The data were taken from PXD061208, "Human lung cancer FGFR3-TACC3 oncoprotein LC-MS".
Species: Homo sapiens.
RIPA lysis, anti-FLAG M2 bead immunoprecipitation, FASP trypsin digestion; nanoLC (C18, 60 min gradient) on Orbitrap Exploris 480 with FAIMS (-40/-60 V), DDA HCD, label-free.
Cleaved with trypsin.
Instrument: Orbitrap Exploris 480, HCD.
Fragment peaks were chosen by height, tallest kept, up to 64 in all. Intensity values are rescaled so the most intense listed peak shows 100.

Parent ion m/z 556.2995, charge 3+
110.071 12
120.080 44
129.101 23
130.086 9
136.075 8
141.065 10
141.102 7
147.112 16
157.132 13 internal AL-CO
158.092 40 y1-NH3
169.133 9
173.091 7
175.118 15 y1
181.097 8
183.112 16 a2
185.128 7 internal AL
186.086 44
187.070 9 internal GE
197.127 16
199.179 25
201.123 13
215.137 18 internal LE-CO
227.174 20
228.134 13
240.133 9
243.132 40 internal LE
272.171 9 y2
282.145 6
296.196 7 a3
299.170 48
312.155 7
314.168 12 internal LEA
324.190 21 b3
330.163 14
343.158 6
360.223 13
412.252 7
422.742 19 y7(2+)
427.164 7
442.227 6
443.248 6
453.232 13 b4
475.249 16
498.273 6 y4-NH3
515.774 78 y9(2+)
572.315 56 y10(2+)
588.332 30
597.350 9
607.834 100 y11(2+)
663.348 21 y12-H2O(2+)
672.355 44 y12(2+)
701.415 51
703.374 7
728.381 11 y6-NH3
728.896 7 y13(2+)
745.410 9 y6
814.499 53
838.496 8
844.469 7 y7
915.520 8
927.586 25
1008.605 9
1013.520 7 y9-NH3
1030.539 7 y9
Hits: {"[Glu->pyro-Glu]-EVLEALGEVMVSRPR": "moderate, 75%", "another sequence or form": "very weak, 25%"}